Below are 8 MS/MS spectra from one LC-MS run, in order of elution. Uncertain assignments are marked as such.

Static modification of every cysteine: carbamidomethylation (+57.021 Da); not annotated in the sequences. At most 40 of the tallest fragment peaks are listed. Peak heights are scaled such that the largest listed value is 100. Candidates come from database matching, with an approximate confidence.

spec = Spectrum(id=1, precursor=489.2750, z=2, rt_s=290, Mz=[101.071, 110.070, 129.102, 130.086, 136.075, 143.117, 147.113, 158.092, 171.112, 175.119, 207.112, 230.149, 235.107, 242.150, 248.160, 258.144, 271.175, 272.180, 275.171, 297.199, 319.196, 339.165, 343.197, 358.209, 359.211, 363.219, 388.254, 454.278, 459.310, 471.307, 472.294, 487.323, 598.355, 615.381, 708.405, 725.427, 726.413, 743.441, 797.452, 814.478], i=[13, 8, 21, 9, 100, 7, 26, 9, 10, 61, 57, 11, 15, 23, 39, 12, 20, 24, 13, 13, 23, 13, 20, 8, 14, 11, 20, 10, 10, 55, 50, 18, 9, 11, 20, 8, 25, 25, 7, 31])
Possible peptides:
1. YAQQVLQK: 99%
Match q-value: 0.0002 | Observed mass: 976.535 Da | Stretches of unproven order: none
Peaks accounted for:
147.113 → y1
275.171 → y2
388.254 → y3
487.323 → y4
615.381 → y5
743.441 → y6
814.478 → y7
235.107 → b2
129.102 → y1-H2O
130.086 → y1-NH3
258.144 → y2-NH3
598.355 → y5-NH3
726.413 → y6-NH3
797.452 → y7-NH3
207.112 → a2
242.150 → internal-LQ
101.071 → immonium Q
136.075 → immonium Y

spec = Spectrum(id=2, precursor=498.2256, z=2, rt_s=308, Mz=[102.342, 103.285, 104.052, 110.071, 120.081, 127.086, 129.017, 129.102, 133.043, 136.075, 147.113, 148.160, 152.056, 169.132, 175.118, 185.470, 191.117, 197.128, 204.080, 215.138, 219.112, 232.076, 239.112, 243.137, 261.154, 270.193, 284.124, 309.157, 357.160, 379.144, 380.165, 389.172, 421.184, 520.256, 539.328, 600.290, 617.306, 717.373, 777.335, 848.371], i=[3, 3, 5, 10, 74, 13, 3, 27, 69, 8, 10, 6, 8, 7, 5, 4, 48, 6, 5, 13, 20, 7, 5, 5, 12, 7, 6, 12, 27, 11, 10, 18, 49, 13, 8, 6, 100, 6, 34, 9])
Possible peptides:
1. FACPVCNK: 99%
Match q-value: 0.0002 | Observed mass: 994.437 Da | Stretches of unproven order: none
Peaks accounted for:
147.113 → y1
261.154 → y2
421.184 → y3
520.256 → y4
617.306 → y5
309.157 → y5++
777.335 → y6
389.172 → y6++
848.371 → y7
219.112 → b2
379.144 → b3
129.102 → y1-H2O
600.290 → y5-NH3
191.117 → a2
169.132 → internal-PV-CO
197.128 → internal-PV
204.080 → internal-AC-CO
232.076 → internal-AC
357.160 → internal-CPV
120.081 → immonium F
133.043 → immonium C(cam)

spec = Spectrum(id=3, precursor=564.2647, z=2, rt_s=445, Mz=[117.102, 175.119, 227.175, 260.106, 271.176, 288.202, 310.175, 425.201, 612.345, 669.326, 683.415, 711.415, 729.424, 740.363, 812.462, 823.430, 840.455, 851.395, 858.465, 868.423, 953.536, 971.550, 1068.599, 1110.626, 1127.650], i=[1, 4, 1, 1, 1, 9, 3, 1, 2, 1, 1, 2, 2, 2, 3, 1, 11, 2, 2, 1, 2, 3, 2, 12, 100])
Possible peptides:
1. VCQALMDYK: 90%
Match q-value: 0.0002 | Observed mass: 1126.515 Da | Stretches of unproven order: V1-C2, L5-M6, Y8-K9
Peaks accounted for:
310.175 → y2
425.201 → y3
669.326 → y5
740.363 → y6
868.423 → y7
260.106 → b2
851.395 → y7-NH3

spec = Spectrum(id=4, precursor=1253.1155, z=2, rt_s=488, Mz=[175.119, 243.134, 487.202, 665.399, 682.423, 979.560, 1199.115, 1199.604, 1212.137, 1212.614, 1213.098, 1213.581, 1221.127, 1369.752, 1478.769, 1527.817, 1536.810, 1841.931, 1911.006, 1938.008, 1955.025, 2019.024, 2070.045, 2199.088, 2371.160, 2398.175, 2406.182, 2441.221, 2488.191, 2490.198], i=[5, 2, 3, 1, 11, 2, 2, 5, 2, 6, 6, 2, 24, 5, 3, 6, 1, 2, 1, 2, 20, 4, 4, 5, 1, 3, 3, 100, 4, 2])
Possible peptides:
1. LEEDINSSM[Oxidation]TNSTAASRPPVTLR: 60%
Observed mass: 2504.216 Da
Peaks accounted for:
175.119 → y1
682.423 → y6
1369.752 → y13
2019.024 → y19
243.134 → b2
487.202 → b4
665.399 → y6-NH3
979.560 → y9-NH3
1841.931 → y18-CH4SO
1955.025 → y19-CH4SO
2070.045 → y20-CH4SO
2199.088 → y21-CH4SO

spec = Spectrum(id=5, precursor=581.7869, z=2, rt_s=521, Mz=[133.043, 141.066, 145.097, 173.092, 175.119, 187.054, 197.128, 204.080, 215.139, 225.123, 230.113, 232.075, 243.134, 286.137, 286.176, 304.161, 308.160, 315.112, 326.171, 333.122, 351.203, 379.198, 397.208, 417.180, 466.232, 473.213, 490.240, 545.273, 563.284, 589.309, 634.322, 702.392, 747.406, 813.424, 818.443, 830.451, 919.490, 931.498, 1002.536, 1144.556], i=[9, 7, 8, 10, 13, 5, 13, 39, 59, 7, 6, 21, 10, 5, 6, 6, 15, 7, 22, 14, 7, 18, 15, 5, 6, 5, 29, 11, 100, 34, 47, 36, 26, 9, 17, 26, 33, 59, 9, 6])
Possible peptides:
1. CATQLVWER: 99%
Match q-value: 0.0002 | Observed mass: 1161.559 Da | Stretches of unproven order: none
Peaks accounted for:
175.119 → y1
304.161 → y2
490.240 → y3
589.309 → y4
702.392 → y5
830.451 → y6
931.498 → y7
1002.536 → y8
232.075 → b2
333.122 → b3
473.213 → y3-NH3
813.424 → y6-NH3
315.112 → b3-H2O
133.043 → a1
204.080 → a2
145.097 → internal-AT-CO
173.092 → internal-AT
230.113 → internal-TQ

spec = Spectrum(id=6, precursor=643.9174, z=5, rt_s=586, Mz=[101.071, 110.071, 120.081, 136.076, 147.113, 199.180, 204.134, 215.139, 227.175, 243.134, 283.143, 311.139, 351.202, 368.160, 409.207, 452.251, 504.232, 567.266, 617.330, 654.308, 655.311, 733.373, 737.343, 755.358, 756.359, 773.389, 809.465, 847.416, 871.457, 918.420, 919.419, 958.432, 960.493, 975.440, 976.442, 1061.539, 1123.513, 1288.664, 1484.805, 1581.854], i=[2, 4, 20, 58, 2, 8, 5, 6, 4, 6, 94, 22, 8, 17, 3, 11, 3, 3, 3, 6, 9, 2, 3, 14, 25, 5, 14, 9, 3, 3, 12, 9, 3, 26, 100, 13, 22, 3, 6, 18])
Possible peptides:
1. LEYCDEAVRDPSQAPPVDVHQPPAFLHK: 60%
Observed mass: 3214.551 Da
Peaks accounted for:
147.113 → y1
809.465 → y7
1484.805 → y13
1581.854 → y14
243.134 → b2
215.139 → a2
409.207 → internal-PPVD
101.071 → immonium Q
110.071 → immonium H
120.081 → immonium F
136.076 → immonium Y

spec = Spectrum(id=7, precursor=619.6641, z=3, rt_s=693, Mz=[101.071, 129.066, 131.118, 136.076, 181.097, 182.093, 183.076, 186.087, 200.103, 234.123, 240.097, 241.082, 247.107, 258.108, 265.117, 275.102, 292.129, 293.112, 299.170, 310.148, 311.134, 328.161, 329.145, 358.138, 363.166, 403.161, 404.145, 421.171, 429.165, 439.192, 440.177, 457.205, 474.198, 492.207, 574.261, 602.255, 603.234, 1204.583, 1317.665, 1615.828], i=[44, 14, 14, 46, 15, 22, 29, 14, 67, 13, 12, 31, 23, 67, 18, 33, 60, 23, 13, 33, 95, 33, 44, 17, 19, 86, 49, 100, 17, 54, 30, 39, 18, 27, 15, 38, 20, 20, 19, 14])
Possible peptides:
1. LQGQLLSIEHEVEAYK: 90%
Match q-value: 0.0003 | Observed mass: 1855.970 Da | Stretches of unproven order: L1-Q2, Q4-L5, S7-K16
Peaks accounted for:
1204.583 → y10
1317.665 → y11
1615.828 → y14
299.170 → b3
101.071 → immonium Q
136.076 → immonium Y

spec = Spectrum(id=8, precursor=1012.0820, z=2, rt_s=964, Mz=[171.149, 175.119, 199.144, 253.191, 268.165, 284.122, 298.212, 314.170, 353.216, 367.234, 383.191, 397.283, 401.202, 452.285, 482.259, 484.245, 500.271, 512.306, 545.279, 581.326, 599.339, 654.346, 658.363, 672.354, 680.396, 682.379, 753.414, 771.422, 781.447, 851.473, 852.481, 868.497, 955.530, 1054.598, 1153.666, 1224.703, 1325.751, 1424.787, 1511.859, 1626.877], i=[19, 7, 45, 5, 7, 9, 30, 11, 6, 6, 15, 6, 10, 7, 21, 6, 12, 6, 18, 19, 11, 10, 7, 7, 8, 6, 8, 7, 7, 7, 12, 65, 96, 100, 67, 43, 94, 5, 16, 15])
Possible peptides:
1. VVVVDSVTAVVSPLLGGQQR: 99%
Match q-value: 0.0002 | Observed mass: 2022.149 Da | Stretches of unproven order: P13-L14, G16-Q19
Peaks accounted for:
175.119 → y1
545.279 → y5
658.363 → y6
868.497 → y8
955.530 → y9
1054.598 → y10
1153.666 → y11
1224.703 → y12
1325.751 → y13
1511.859 → y15
1626.877 → y16
199.144 → b2
298.212 → b3
397.283 → b4
512.306 → b5
599.339 → b6
851.473 → y8-NH3
581.326 → b6-H2O
680.396 → b7-H2O
781.447 → b8-H2O
852.481 → b9-H2O
171.149 → a2
314.170 → internal-VVD
401.202 → internal-VVDS

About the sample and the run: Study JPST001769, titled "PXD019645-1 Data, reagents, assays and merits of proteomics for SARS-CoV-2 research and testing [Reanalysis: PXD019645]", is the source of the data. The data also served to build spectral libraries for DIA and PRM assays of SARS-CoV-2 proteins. The proteins underwent trypsin digestion. Spectra were acquired on Orbitrap Fusion Lumos.